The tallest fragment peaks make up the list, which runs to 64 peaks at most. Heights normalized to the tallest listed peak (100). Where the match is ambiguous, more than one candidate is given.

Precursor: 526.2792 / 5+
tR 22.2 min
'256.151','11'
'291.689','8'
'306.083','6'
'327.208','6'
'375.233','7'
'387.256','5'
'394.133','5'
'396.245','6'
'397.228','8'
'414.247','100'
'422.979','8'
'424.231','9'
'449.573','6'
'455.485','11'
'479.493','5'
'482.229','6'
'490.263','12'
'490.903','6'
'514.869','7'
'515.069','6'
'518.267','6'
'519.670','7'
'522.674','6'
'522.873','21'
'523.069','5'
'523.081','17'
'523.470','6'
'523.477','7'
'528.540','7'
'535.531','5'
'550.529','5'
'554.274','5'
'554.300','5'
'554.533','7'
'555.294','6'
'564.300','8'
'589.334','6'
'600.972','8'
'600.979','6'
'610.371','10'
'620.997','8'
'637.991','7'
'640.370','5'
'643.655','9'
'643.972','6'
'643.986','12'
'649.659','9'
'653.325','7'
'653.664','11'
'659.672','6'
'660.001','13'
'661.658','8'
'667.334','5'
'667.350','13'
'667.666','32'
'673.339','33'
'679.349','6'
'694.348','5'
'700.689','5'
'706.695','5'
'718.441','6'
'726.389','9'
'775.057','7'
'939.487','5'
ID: GRLSPVAEEFRDRMRTHVDSLR (almost certain)
PTMs: none; Molecular formula: C110H183N39O34S; Precursor mass error: +3.3 ppm; Bonds covered: 12 of 21; Protein: Apolipoprotein A-I (Apoa1, Q00623); Protein positions: 162-183; Species: Mus musculus
Matched peaks: 414.247 b4; 673.339 y16^3+; 522.873 p-NH3^5+; 490.263 y4; 256.151 b5^2+; 610.371 b6; 424.231 y10^3+; 726.389 y6; 649.659 y15^3+; 375.233 y3; 522.674 p-H2O^5+; 589.334 y5; 679.349 b12^2+; 327.208 b3; 600.979 b15^3+; 523.069 p-NH3^5+ isotope; 939.487 b9

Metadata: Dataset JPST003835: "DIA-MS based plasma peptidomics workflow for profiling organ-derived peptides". Taxon: Mus musculus. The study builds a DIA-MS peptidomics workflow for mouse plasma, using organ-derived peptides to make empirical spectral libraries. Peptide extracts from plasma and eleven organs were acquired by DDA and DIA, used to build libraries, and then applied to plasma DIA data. Sample details: material: kidney; extract: endogenous peptide extract. Measurement was carried out with no protease digestion. Analysis was carried out on timsTOF HT.